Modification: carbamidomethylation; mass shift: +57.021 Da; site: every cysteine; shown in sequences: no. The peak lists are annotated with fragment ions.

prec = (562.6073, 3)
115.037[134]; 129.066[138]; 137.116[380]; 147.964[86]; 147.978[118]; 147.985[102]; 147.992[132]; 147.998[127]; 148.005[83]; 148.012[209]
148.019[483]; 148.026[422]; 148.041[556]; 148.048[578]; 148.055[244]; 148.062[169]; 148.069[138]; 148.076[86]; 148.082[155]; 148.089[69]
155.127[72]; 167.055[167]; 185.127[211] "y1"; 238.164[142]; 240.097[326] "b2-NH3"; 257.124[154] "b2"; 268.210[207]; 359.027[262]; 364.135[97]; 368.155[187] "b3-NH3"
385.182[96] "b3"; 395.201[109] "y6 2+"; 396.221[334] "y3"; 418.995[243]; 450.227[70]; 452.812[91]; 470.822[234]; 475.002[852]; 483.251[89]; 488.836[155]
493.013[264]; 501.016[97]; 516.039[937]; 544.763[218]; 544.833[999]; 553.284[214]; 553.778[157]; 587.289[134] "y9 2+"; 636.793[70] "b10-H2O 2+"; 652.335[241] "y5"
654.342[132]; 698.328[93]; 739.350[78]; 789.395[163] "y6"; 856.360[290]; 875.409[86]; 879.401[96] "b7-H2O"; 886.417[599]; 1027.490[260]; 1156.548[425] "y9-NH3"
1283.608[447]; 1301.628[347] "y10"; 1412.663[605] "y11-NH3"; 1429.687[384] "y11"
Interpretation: QQQQQQQHQQPNR(+10)
Estimated probability: 0.99
Modified residues: a heavy SILAC label on R13
Chemical formula: C60[13C]6H106N24[15N]4O24
Calculated mass: 1684.8017 Da
Backbone bonds with an ion: 7 of 12
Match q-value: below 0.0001
Protein: GRB10-interacting GYF protein 2 (GIGYF2, Q6Y7W6)
Residues: 1016-1028
Neutral mass: 1684.800 Da
Residues whose order the peaks leave open: P11-N12

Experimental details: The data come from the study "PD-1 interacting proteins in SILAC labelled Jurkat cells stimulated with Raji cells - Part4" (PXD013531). Sample origin: Homo sapiens. Digestion of the proteins employed trypsin. MS used: Orbitrap Fusion Lumos. The peak lists were processed by MaxQuant, which moves fragments of known charge to their 1+ m/z.